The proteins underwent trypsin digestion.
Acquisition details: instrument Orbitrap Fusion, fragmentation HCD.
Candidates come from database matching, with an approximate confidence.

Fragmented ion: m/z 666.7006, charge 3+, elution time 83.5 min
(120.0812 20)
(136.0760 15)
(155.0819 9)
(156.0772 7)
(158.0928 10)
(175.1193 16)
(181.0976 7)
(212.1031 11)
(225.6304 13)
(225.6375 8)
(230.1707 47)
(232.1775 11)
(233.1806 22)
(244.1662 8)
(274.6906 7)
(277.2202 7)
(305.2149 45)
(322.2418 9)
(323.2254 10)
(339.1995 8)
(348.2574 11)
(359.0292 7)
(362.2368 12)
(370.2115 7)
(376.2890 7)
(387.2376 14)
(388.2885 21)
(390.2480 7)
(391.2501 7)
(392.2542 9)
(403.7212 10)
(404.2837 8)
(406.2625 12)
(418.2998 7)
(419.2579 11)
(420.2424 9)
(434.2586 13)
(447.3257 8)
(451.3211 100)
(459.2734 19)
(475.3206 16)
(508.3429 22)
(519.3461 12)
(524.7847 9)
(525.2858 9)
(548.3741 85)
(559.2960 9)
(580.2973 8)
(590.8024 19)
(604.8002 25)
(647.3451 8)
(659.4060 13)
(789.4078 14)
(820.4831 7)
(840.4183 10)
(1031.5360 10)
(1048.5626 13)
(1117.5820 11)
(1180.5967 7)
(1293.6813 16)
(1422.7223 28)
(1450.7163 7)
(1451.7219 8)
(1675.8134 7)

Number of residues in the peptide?
11 amino acid residues.

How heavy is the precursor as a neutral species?
1997.080 Da; that is (m/z − 1.00728) times 3.

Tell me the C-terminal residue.
K = lysine.

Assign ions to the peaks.
274.69 y2++, 305.21 tag ion, 339.20 b3++, 387.24 y4-NH3++, 403.72 b4++, 406.26 b1+, 451.32 y1+, 524.78 b6++, 525.29 b6++ 13C, 548.37 y2+, 604.80 b7++, 659.41 y3-H2O+, 789.41 b4-NH3+, 1031.54 b6-NH3+, 1048.56 b6+, 1422.72 a9+, 1450.72 b9+, 1451.72 b9+ 13C

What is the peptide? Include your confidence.
- [TMTpro]-TRDELEC[Carbamidomethyl]LEPK[TMTpro] | 99%

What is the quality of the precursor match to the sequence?
The calculated m/z equals 666.6989; accordingly, the error equals +2.5 ppm.

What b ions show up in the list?
b1, b3, b4, b6, b7 and b9.

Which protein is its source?
Leucine zipper putative tumor suppressor 1 (Lzts1, Q8CFC9), residues 302 to 312.